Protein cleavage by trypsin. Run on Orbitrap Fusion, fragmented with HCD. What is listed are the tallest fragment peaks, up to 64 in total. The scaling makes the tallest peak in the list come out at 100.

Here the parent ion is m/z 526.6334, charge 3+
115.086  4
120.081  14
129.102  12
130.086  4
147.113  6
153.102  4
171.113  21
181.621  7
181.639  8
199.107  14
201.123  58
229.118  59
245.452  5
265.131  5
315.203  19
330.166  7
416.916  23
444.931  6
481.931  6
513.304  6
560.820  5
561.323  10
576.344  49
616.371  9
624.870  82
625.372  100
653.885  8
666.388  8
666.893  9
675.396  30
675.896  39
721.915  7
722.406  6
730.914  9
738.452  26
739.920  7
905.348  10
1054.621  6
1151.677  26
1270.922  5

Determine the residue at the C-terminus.
K, lysine.

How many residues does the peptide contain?
It contains 15 residues.

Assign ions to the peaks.
y1 +K	147.113
y3 +PA	315.203
y5 +PT	513.304
y7 +PK	738.452
y10 +STK	1054.621
y11 +P	1151.677
y11²⁺	576.344
y12²⁺ +P	624.870
y12³⁺	416.916
y13²⁺ +T	675.396
y14²⁺ +E	739.920
b2 +VE	229.118
b3 +T	330.166
y1-H2O	129.102
y1-NH3	130.086
y13-H2O²⁺	666.388
y14-H2O²⁺	730.914
a2	201.123
int. TP-CO	171.113
int. TP	199.107
y12²⁺ M+1	625.372
y13-H2O²⁺ M+1	666.893
y13²⁺ M+1	675.896

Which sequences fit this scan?
#1 VETPPSTKPKPTPAK, 99%